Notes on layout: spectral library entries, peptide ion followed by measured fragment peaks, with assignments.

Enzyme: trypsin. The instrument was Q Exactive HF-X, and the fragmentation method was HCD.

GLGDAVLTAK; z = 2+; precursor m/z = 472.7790
110.073	8	?
120.082	5	?
129.104	10	y1-H2O+
130.088	5	y1-NH3+
140.073	6	?
143.120	91	a2+
147.115	10	y1+
171.115	45	b2+
175.121	14	?
181.099	12	?
185.095	8	?
185.132	6	?
185.167	100	?
199.111	18	?
204.137	5	?
213.163	43	?
218.153	10	y2+
228.137	6	b3+
231.118	7	?
246.159	12	?
272.127	6	?
284.143	6	?
284.200	11	internal-AVL
319.164	7	?
319.201	10	y3+
331.239	5	?
343.164	5	b4+
358.196	23	?
382.214	6	?
400.225	7	?
432.297	17	?
433.291	8	?
463.774	8	precursor-H2O++
495.300	6	?
496.301	7	?
517.345	5	?
531.356	5	y5+
532.255	12	?
543.329	5	?
559.325	7	?
560.344	9	?
561.352	12	?
577.354	6	?
602.396	10	y6+
618.330	7	?
630.382	14	?
631.386	21	?
645.340	5	?
659.415	9	?
660.421	21	?
676.420	6	?
715.386	12	?
717.423	5	y7+
730.456	34	?
731.458	98	?
742.383	7	?
743.476	8	?
744.473	24	?
745.474	35	?
774.445	42	y8+
844.548	20	?
845.526	23	?
846.524	57	?
856.504	7	?
Estimated probability: 99%

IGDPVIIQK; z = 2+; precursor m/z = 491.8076
102.057	19	?
110.073	4	?
116.072	6	?
120.082	31	?
129.104	33	y1-H2O+
130.088	17	y1-NH3+
143.120	6	a2+
147.115	43	y1+
161.094	5	?
169.136	8	?
171.115	16	b2+
173.131	5	?
183.115	7	?
185.095	4	?
197.131	10	?
201.126	100	?
217.139	8	?
229.122	32	?
231.064	10	?
233.168	14	?
242.152	4	?
242.188	4	?
257.164	4	y2-H2O+
258.148	6	a3+
260.200	56	?
263.106	14	?
275.174	10	y2+
286.143	17	b3+
300.929	6	?
310.216	11	internal-PVI
312.159	4	internal-DPV
342.097	4	?
349.239	17	y6++
360.110	4	?
369.181	4	internal-GDPV
375.228	13	?
378.134	18	?
388.260	16	y3+
423.302	4	internal-PVII
425.243	5	internal-DPVI
435.195	5	?
461.172	4	?
482.267	9	b5+
494.165	28	?
501.347	13	y4+
522.299	11	?
523.303	16	?
595.358	7	b6+
600.416	5	y5+
604.197	6	?
605.199	7	?
622.208	6	?
623.210	11	?
637.327	7	?
638.330	13	?
697.470	34	y6+
739.402	4	?
752.356	17	?
753.358	66	?
812.495	7	y7+
864.393	12	?
869.522	22	y8+
881.396	8	?
882.402	55	?
Estimated probability: 99%

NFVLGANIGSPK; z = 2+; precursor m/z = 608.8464
102.057	4	?
113.073	5	?
120.083	100	imm. F
129.104	9	y1-H2O+
130.067	7	?
130.088	6	y1-NH3+
136.078	4	?
143.120	6	?
147.115	11	y1+
159.093	5	?
161.076	6	?
173.130	4	?
175.089	5	?
185.094	4	internal-SP
185.167	4	?
186.094	6	?
187.110	5	?
189.072	12	?
215.142	4	?
217.100	9	?
219.153	4	?
234.127	81	a2+
244.169	15	y2+
246.184	6	?
249.127	56	?
262.122	61	b2+
277.122	28	?
288.207	4	?
302.153	7	?
309.185	22	?
325.191	4	?
331.202	8	y3+
333.198	4	a3+
343.181	7	b3-H2O+
344.163	7	b3-NH3+
361.192	58	b3+
370.216	5	y4-H2O+
375.230	4	?
383.160	5	?
388.224	10	y4+
392.150	32	?
463.223	5	?
482.231	9	?
487.741	4	?
501.314	4	y5+
513.925	10	?
514.261	5	?
581.299	4	?
615.357	5	y6+
628.338	15	?
678.338	8	?
686.394	6	y7+
696.323	5	?
721.857	11	?
727.408	33	?
743.414	55	y8+
770.384	14	?
826.479	14	?
838.491	4	y9-H2O+
856.500	61	y9+
941.506	45	?
955.569	35	y10+
1070.555	8	?
1112.627	4	?
Estimated probability: 99%